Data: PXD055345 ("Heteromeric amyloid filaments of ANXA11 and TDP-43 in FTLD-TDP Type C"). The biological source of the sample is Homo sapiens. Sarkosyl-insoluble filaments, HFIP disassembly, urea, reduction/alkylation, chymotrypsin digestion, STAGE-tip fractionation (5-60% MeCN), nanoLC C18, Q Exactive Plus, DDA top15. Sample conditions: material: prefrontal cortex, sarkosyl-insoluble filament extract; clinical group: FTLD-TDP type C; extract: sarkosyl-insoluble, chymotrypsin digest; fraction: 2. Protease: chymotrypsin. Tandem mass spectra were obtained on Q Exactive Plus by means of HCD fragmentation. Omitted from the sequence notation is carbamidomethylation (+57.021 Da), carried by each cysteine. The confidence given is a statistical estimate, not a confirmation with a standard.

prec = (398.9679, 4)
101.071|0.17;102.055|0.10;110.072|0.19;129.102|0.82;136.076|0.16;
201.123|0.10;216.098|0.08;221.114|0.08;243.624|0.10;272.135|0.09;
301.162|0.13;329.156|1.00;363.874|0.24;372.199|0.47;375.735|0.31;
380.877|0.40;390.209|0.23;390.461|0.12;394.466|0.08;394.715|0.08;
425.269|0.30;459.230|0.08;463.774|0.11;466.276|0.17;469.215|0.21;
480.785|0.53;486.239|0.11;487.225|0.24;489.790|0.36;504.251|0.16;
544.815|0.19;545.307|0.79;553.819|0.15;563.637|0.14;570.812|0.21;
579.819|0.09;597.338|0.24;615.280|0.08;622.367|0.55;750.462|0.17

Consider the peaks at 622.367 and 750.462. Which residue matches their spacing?
The separation is 128.095, consistent with lysine (K) at residue mass 128.095.

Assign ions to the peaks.
y3 +KRY = 466.276 | y5 +GV = 622.367 | y6 +K = 750.462 | y6(2+) = 375.735 | y7(2+) +V = 425.269 | y8(2+) +E = 489.790 | y9(2+) +Q = 553.819 | y10(2+) +S = 597.338 | b2 +RD = 272.135 | b3 +G = 329.156 | b5 +AS = 487.225 | b6 +Q = 615.280 | y8-H2O(2+) = 480.785 | y9-H2O(2+) = 544.815 | y9-NH3(2+) = 545.307 | b5-H2O = 469.215 | a3 = 301.162 | a5 = 459.230 | precursor-H2O(4+) = 394.466 | precursor-NH3(4+) = 394.715 | internal-SQ = 216.098 | immonium Q = 101.071 | immonium E = 102.055 | immonium Y = 136.076

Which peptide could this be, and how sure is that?
1. RDGASQEVKGVKRY [high]